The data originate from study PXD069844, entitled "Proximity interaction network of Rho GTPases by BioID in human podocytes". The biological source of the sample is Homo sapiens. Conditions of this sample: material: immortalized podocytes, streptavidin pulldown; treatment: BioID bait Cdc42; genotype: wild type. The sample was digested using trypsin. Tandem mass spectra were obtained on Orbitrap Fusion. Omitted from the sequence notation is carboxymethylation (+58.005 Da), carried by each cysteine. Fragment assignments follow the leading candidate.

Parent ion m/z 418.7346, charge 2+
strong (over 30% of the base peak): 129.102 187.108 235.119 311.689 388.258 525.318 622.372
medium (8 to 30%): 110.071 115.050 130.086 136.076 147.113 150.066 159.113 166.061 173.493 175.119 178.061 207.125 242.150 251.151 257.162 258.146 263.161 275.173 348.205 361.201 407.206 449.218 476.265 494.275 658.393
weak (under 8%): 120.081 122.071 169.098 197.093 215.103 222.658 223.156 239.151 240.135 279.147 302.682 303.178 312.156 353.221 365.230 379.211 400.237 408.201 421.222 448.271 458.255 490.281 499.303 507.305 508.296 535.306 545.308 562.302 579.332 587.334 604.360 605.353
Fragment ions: {"Imm-H": 110.071, "y1-H2O": 129.102, "y1-NH3": 130.086, "y1": 147.113, "a2": 187.108, "b2-H2O": 197.093, "internal PH-CO": 207.125, "b2": 215.103, "internal HL-CO": 223.156, "internal PH": 235.119, "internal LQ": 242.150, "internal HL": 251.151, "y2-H2O": 257.162, "y2-NH3": 258.146, "y4++": 263.161, "y2": 275.173, "y5-NH3++": 303.178, "y5++": 311.689, "b3": 312.156, "internal PHL": 348.205, "internal HLQ": 379.211, "y3": 388.258, "a4": 421.222, "b4": 449.218, "internal PHLQ": 476.265, "y4-H2O": 507.305, "y4-NH3": 508.296, "y4": 525.318, "b5": 562.302, "y5": 622.372}
Proposed peptide: [Formyl]-SVPHLQK
Probability correct: 0.85
Modifications: formylation on the N-terminus
Chemical formula: C37H61N11O11
Calculated monoisotopic mass: 835.4552 Da
Observed mass: 835.455 Da
Order not shown by the fragments: S1-V2